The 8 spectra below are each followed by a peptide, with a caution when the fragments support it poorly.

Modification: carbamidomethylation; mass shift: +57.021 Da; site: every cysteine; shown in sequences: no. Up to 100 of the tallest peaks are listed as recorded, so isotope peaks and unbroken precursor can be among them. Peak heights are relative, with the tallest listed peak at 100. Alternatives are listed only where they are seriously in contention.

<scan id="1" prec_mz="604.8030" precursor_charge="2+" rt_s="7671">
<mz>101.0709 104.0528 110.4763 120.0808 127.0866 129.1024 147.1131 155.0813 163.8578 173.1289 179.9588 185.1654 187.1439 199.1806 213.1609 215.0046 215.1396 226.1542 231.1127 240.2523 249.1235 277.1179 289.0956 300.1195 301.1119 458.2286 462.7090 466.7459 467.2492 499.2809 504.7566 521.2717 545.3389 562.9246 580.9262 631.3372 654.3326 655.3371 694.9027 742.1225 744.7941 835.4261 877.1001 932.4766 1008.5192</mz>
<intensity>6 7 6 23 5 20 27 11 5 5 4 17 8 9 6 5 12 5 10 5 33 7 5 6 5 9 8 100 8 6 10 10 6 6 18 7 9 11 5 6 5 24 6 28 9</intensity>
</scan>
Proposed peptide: YLPN[+0.9840]TGTQWK
Assignment confidence: very low, 35%
Also possible: YLPNTGTQ[+0.9840]WK [very low, 25%]; EFPGFLENQK [very low, 15%]
Fragment annotation for the first candidate: 101.0709 -> immonium Q; 129.1024 -> y1-H2O; 147.1131 -> y1

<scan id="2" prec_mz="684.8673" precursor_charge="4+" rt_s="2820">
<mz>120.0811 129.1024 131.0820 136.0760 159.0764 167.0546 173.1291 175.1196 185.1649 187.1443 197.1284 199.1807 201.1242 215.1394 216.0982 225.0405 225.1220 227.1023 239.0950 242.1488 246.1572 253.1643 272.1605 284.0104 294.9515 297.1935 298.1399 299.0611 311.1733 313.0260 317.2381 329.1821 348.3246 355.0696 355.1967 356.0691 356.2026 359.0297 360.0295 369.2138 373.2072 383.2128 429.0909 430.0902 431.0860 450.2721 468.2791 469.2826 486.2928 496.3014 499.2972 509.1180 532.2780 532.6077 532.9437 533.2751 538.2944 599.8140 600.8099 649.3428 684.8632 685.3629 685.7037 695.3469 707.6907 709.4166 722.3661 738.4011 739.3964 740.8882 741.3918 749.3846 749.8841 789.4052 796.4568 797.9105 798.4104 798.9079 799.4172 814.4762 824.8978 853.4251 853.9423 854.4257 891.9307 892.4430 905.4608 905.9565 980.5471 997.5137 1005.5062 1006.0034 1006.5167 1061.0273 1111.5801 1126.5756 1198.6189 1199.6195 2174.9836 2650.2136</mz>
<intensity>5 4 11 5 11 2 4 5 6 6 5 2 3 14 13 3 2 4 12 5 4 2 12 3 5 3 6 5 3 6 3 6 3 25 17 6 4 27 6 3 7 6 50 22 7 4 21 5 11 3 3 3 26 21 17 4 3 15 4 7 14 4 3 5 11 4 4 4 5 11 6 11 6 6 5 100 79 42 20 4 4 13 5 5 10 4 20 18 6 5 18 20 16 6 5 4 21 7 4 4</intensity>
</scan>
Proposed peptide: SALTILQSLSQPEAVSMKQN[+0.9840]LHARI
Assignment confidence: low, 45%
Also possible: SALTILQSLSQPEAVSMKQ[+0.9840]NLHARI [low, 40%]
Protein's organism: Homo sapiens
Fragment annotation for the first candidate: 131.0820 -> a2; 159.0764 -> b2; 216.0982 -> int(QS); 227.1023 -> int(PE); 242.1488 -> int(LQ); 272.1605 -> b3; 355.1967 -> b4-H2O; 356.2026 -> b4-H2O iso1; 373.2072 -> b4; 468.2791 -> b5-H2O; 469.2826 -> b5-H2O iso1; 486.2928 -> b5; 496.3014 -> y4; 532.2780 -> y14 3+; 532.6077 -> y14 3+ iso1; 532.9437 -> y14 3+ iso2; 533.2751 -> y14 3+ iso3; 599.8140 -> y10 2+; 649.3428 -> y11 2+; 684.8632 -> parent 4+; 709.4166 -> b7-H2O; 740.8882 -> y13-NH3 2+; 741.3918 -> y13-NH3 2+ iso1; 749.3846 -> y13 2+; 749.8841 -> y13 2+ iso1; 789.4052 -> y14-NH3 2+; 796.4568 -> b8-H2O; 797.9105 -> y14 2+; 798.4104 -> y14 2+ iso1; 798.9079 -> y14 2+ iso2; 814.4762 -> b8; 853.4251 -> y15-NH3 2+; 905.4608 -> y16 2+; 905.9565 -> y16 2+ iso1; 980.5471 -> y8; 1005.5062 -> y18 2+; 1006.0034 -> y18 2+ iso1; 1061.0273 -> y19-NH3 2+; 1111.5801 -> y9; 1198.6189 -> y10; 1199.6195 -> y10 iso1

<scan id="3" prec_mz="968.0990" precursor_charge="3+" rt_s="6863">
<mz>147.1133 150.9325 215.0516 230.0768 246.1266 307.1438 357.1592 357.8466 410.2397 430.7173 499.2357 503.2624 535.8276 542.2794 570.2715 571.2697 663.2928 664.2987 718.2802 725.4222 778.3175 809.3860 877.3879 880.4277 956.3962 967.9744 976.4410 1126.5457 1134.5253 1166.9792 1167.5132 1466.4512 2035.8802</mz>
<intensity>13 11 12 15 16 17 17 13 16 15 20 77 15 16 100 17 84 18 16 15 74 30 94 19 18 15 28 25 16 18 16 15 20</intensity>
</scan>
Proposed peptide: CLGPAAPAAANSSGDGGAAGDGTVVDCPVCK
Assignment confidence: high, 90%
Also possible: n/a
Protein's organism: Homo sapiens
Fragment annotation: 147.1133 -> y1; 230.0768 -> int(GDG); 246.1266 -> a2; 307.1438 -> y2; 357.1592 -> int(CPV); 499.2357 -> b5; 503.2624 -> y4; 570.2715 -> b6; 571.2697 -> b6 iso1; 663.2928 -> y5; 664.2987 -> y5 iso1; 778.3175 -> y6; 809.3860 -> b9; 877.3879 -> y7; 880.4277 -> b10; 976.4410 -> y8; 1134.5253 -> y10

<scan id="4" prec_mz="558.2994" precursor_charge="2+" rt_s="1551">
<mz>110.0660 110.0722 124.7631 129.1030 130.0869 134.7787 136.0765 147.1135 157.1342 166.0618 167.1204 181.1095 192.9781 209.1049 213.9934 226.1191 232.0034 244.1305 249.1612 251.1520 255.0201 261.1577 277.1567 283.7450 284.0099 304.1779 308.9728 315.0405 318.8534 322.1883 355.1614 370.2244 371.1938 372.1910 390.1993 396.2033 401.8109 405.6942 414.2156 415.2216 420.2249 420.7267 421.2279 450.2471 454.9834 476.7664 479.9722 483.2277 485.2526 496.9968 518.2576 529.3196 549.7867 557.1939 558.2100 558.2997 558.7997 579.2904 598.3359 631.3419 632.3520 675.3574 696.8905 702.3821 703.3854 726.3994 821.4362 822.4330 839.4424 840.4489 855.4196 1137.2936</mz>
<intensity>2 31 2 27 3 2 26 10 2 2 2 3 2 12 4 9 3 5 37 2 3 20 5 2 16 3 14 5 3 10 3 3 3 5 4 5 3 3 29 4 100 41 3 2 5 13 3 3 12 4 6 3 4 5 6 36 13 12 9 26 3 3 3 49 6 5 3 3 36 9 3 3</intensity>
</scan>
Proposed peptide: YLHAIQENK
Assignment confidence: very high, 99%
Also possible: n/a
Protein's organism: Homo sapiens
Fragment annotation: 110.0722 -> immonium H; 129.1030 -> y1-H2O; 130.0869 -> y1-NH3; 136.0765 -> immonium Y; 147.1135 -> y1; 181.1095 -> int(HA-CO); 209.1049 -> int(HA); 244.1305 -> y2-NH3; 249.1612 -> a2; 251.1520 -> int(LH); 261.1577 -> y2; 277.1567 -> b2; 322.1883 -> int(LHA); 371.1938 -> int(IQE); 372.1910 -> y3-H2O; 390.1993 -> y3; 396.2033 -> b3-H2O; 414.2156 -> b3; 415.2216 -> b3 iso1; 420.2249 -> y7 2+; 420.7267 -> y7 2+ iso1; 421.2279 -> y7 2+ iso2; 450.2471 -> int(HAIQ); 476.7664 -> y8 2+; 485.2526 -> b4; 518.2576 -> y4; 549.7867 -> parent-NH3 2+; 558.2997 -> parent 2+; 558.7997 -> parent 2+ iso1; 598.3359 -> b5; 631.3419 -> y5; 702.3821 -> y6; 703.3854 -> y6 iso1; 726.3994 -> b6; 821.4362 -> y7-H2O; 839.4424 -> y7; 840.4489 -> y7 iso1

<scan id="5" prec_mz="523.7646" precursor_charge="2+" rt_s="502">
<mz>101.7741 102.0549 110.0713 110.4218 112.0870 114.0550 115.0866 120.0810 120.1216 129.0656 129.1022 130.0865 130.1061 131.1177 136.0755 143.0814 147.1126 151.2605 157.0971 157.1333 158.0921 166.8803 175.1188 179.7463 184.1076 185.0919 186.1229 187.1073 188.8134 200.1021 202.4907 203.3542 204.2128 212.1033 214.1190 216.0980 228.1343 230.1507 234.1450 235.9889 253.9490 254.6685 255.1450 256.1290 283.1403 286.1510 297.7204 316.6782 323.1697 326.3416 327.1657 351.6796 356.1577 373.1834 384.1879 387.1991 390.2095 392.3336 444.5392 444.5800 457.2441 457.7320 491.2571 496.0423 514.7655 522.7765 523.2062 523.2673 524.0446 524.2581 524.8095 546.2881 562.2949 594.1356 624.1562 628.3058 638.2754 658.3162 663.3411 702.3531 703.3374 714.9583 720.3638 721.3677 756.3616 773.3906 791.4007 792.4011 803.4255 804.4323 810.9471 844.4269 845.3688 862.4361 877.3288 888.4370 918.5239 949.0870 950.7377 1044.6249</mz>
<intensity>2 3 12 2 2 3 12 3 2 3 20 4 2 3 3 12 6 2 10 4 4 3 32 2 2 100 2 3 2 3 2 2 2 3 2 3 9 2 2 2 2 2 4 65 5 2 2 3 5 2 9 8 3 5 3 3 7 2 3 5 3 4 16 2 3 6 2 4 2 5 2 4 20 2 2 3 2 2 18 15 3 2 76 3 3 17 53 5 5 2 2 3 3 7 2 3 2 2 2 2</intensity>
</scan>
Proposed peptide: [+42.0106]-AAAAGTATSQR
Assignment confidence: very high, 99%
Also possible: n/a
Protein's organism: Homo sapiens
Fragment annotation: 112.0870 -> immonium R-NH3; 114.0550 -> b1; 115.0866 -> int(AA-CO); 129.0656 -> int(AG); 143.0814 -> int(AA); 157.0971 -> a2; 158.0921 -> y1-NH3; 175.1188 -> y1; 185.0919 -> b2; 200.1021 -> int(AAG); 214.1190 -> int(AAA); 216.0980 -> int(SQ); 228.1343 -> a3; 256.1290 -> b3; 286.1510 -> y2-NH3; 323.1697 -> y6-H2O 2+; 327.1657 -> b4; 351.6796 -> y7-H2O 2+; 373.1834 -> y3-NH3; 384.1879 -> b5; 387.1991 -> y8-H2O 2+; 390.2095 -> y3; 491.2571 -> y4; 562.2949 -> y5; 663.3411 -> y6; 702.3531 -> y7-H2O; 703.3374 -> y7-NH3; 720.3638 -> y7; 721.3677 -> y7 iso1; 773.3906 -> y8-H2O; 791.4007 -> y8; 792.4011 -> y8 iso1; 844.4269 -> y9-H2O; 862.4361 -> y9

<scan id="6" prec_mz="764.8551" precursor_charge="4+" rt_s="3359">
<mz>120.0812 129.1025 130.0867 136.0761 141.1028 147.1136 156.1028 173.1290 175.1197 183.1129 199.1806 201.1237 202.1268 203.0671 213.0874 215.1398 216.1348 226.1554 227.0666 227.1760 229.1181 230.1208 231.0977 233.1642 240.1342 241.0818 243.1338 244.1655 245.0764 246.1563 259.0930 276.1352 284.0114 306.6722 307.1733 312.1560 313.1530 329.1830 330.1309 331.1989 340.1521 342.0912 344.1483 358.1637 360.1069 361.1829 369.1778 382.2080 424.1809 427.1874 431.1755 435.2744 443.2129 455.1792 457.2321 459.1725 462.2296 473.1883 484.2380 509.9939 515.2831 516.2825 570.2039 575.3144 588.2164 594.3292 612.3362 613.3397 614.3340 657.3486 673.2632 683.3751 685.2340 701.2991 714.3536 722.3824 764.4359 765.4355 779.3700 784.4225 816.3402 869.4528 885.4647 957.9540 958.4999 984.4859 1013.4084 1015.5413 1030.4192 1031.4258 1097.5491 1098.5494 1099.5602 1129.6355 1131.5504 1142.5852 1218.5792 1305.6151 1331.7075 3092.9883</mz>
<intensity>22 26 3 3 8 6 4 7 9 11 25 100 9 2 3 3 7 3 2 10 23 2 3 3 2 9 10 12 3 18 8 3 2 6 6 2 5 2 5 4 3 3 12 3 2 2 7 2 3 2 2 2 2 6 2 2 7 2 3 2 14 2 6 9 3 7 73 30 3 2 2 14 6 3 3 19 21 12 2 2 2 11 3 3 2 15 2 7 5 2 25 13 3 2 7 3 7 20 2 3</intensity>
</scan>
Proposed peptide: DIEDDLDDVIEEVEDSKPDTTAPPSSPK
Assignment confidence: very high, 99%
Also possible: n/a
Protein's organism: Homo sapiens
Fragment annotation: 129.1025 -> y1-H2O; 130.0867 -> y1-NH3; 147.1136 -> y1; 201.1237 -> a2; 202.1268 -> a2 iso1; 203.0671 -> int(DS); 213.0874 -> int(PD); 215.1398 -> int(IE-CO); 216.1348 -> int(SK); 226.1554 -> y2-H2O; 227.0666 -> int(ED-H2O); 229.1181 -> b2; 230.1208 -> b2 iso1; 231.0977 -> int(EE-CO); 241.0818 -> int(EE-H2O); 243.1338 -> int(IE); 244.1655 -> y2; 245.0764 -> int(ED); 259.0930 -> int(EE); 306.6722 -> y6 2+; 330.1309 -> int(DDV); 331.1989 -> y3; 340.1521 -> b3-H2O; 342.0912 -> int(EDD-H2O); 344.1483 -> int(DDL); 358.1637 -> b3; 360.1069 -> int(EDD); 369.1778 -> int(PPSS); 431.1755 -> int(VEDS); 443.2129 -> int(LDDV); 455.1792 -> b4-H2O; 457.2321 -> int(DVIE); 459.1725 -> int(DDLD); 473.1883 -> b4; 515.2831 -> y5; 516.2825 -> y5 iso1; 570.2039 -> b5-H2O; 588.2164 -> b5; 594.3292 -> y6-H2O; 612.3362 -> y6; 613.3397 -> y6 iso1; 683.3751 -> y7; 701.2991 -> b6; 714.3536 -> y14 2+; 784.4225 -> y8; 885.4647 -> y9; 1030.4192 -> b9; 1031.4258 -> b9 iso1; 1097.5491 -> y11; 1098.5494 -> y11 iso1; 1099.5602 -> y11 iso2

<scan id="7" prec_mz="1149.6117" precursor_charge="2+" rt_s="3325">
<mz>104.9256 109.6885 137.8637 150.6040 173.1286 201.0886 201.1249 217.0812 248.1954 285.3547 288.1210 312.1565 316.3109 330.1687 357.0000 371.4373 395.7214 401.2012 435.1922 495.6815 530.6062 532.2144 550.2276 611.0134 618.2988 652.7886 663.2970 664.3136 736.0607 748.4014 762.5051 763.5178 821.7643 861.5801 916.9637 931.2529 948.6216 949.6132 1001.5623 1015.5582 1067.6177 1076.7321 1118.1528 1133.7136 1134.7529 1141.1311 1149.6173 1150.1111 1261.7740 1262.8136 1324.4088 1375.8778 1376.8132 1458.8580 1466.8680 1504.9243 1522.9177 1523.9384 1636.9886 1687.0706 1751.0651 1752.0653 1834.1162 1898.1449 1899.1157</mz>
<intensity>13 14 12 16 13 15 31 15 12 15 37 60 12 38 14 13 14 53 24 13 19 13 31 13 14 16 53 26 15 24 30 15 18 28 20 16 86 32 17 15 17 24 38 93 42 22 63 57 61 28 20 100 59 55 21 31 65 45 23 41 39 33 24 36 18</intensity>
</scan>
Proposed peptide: ISEAFDLM[+15.9949]NQGKSVRTILIF
Assignment confidence: high, 90%
Also possible: n/a
Protein's organism: Homo sapiens
Fragment annotation: 173.1286 -> a2; 201.1249 -> b2; 288.1210 -> int(SEA); 312.1565 -> b3-H2O; 330.1687 -> b3; 435.1922 -> int(SEAF); 663.2970 -> b6; 1133.7136 -> y10; 1149.6173 -> parent 2+; 1150.1111 -> parent 2+ iso1; 1261.7740 -> y11; 1458.8580 -> y13-CH4SO

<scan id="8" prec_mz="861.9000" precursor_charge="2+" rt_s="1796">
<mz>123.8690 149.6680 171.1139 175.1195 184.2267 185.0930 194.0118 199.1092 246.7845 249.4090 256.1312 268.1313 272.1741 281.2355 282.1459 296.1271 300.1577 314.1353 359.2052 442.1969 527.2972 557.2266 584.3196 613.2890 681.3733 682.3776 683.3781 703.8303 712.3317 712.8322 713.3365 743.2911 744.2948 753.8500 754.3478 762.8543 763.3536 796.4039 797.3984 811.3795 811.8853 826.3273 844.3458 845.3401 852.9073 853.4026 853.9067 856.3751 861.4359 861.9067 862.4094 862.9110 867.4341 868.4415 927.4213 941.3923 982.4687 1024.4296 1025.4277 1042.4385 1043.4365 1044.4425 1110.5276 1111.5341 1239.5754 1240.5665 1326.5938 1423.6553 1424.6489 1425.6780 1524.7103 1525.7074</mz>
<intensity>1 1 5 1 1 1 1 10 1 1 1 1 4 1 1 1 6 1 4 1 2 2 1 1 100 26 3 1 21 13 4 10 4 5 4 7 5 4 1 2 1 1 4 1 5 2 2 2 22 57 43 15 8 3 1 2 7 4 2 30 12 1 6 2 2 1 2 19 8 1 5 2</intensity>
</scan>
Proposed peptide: TPTPSEQDADPGPASPR
Assignment confidence: very high, 99%
Also possible: n/a
Protein's organism: Homo sapiens
Fragment annotation: 171.1139 -> a2; 175.1195 -> y1; 185.0930 -> int(PS); 199.1092 -> b2; 256.1312 -> int(PAS); 272.1741 -> y2; 282.1459 -> b3-H2O; 296.1271 -> int(PSE-H2O); 300.1577 -> b3; 314.1353 -> int(PSE); 359.2052 -> y3; 442.1969 -> int(PSEQ); 527.2972 -> y5; 557.2266 -> int(PSEQD); 584.3196 -> y6; 613.2890 -> b6; 681.3733 -> y7; 682.3776 -> y7 iso1; 683.3781 -> y7 iso2; 712.3317 -> y14 2+; 712.8322 -> y14 2+ iso1; 713.3365 -> y14 2+ iso2; 753.8500 -> y15-H2O 2+; 754.3478 -> y15-H2O 2+ iso1; 762.8543 -> y15 2+; 763.3536 -> y15 2+ iso1; 796.4039 -> y8; 811.3795 -> y16 2+; 811.8853 -> y16 2+ iso1; 852.9073 -> parent-H2O 2+; 853.4026 -> parent-H2O 2+ iso1; 853.9067 -> parent-H2O 2+ iso2; 856.3751 -> b8; 861.9067 -> parent 2+; 862.4094 -> parent 2+ iso1; 862.9110 -> parent 2+ iso2; 867.4341 -> y9; 868.4415 -> y9 iso1; 927.4213 -> b9; 982.4687 -> y10; 1024.4296 -> b10-H2O; 1025.4277 -> b10-H2O iso1; 1042.4385 -> b10; 1043.4365 -> b10 iso1; 1044.4425 -> b10 iso2; 1110.5276 -> y11; 1111.5341 -> y11 iso1; 1239.5754 -> y12; 1326.5938 -> y13; 1423.6553 -> y14; 1424.6489 -> y14 iso1; 1524.7103 -> y15; 1525.7074 -> y15 iso1

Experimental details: Origin (species): Homo sapiens. Ions fragmented via HCD.